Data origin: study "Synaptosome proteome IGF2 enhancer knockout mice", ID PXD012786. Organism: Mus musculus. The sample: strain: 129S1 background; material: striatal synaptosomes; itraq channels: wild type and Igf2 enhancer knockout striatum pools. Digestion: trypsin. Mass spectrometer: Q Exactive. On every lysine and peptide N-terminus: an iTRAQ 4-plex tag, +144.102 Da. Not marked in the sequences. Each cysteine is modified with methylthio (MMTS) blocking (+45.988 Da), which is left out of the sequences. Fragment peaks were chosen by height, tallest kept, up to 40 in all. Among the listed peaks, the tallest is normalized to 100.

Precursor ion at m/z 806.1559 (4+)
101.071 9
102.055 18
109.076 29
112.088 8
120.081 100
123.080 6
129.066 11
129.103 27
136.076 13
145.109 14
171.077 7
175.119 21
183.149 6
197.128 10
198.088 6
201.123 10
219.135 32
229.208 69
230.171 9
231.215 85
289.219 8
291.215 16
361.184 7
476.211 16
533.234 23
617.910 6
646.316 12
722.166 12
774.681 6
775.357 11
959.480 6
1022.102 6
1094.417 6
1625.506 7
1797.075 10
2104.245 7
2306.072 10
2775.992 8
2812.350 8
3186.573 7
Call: SEN(deam)GLEFTSSGSANTETTKVNGSLETK (weak, 60%)
Observed mass: 3220.594 Da
Annotation:
* 102.055 = imm(E)
* 120.081 = imm(F)
* 145.109 = cleaved tag
* 291.215 = y(1)
* 361.184 = b(2)
* 476.211 = b(3)
* 533.234 = b(4)
* 646.316 = b(5)
* 775.357 = b(6)
* 2812.350 = b(25)-H2O